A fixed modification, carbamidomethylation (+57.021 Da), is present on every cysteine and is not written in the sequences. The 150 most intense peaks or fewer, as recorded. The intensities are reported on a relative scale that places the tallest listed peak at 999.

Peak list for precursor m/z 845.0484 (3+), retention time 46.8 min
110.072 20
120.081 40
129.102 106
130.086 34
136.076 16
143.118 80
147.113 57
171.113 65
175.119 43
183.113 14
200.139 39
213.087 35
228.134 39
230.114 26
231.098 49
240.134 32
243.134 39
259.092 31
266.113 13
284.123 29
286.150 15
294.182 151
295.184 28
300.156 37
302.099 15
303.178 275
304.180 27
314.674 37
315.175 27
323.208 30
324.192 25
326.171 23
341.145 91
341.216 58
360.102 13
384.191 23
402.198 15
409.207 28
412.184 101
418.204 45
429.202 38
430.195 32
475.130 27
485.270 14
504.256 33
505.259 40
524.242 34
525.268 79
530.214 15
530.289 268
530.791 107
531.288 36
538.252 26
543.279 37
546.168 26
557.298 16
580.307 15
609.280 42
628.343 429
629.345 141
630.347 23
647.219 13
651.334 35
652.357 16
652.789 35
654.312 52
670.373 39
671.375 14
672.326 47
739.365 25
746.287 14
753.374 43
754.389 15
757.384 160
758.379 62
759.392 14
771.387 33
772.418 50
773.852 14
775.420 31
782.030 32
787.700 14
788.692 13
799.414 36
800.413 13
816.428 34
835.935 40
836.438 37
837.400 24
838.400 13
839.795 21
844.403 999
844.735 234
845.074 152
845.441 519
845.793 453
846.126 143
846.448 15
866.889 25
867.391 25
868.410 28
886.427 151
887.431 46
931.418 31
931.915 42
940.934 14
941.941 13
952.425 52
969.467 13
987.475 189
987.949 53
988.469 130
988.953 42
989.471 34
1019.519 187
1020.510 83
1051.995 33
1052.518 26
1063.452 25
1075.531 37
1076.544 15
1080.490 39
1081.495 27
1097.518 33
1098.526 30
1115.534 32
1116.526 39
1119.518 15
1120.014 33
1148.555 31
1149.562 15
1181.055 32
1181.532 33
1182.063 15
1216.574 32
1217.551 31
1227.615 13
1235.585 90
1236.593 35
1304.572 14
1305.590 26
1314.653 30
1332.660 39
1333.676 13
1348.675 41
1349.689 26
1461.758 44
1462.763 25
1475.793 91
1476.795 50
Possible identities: {"ETAGALEVADDEDTQTEEPLDQR via the M+1 peak": "90%"}
Modifications: none
Backbone bonds with an ion: 14 of 22
Measured neutral mass: 2532.123 Da (M+1 peak)
Residues whose order the peaks leave open: E1-T2, A3-A5, A9-D13, P19-L20
Peaks accounted for:
175.12	y1+ +R
303.18	y2+ +Q
418.20	y3+ +D
628.34	y5+ +PL
314.67	y5++
757.38	y6+ +E
886.43	y7+ +E
987.48	y8+ +T
1115.53	y9+ +Q
1216.57	y10+ +T
231.10	b2+ +ET
430.20	b5+ +AGA
543.28	b6+ +L
672.33	b7+ +E
771.39	b8+ +V
286.15	y2-NH3+
739.37	y6-H2O+
868.41	y7-H2O+
969.47	y8-H2O+
1097.52	y9-H2O+
213.09	b2-H2O+
284.12	b3-H2O+
341.15	b4-H2O+
412.18	b5-H2O+
525.27	b6-H2O+
654.31	b7-H2O+
753.37	b8-H2O+
402.20	a5+
230.11	internal TAG
300.16	internal EVA
302.10	internal ADD
326.17	internal PLD
360.10	internal DDE
475.13	internal DDED
304.18	y2+ 13C
315.18	y5++ 13C
629.35	y5+ 13C
630.35	y5+ 13C2
887.43	y7+ 13C
1098.53	y9-H2O+ 13C

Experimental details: The sample is from Homo sapiens. The proteins were cleaved with trypsin. For these spectra the fragmentation method was HCD.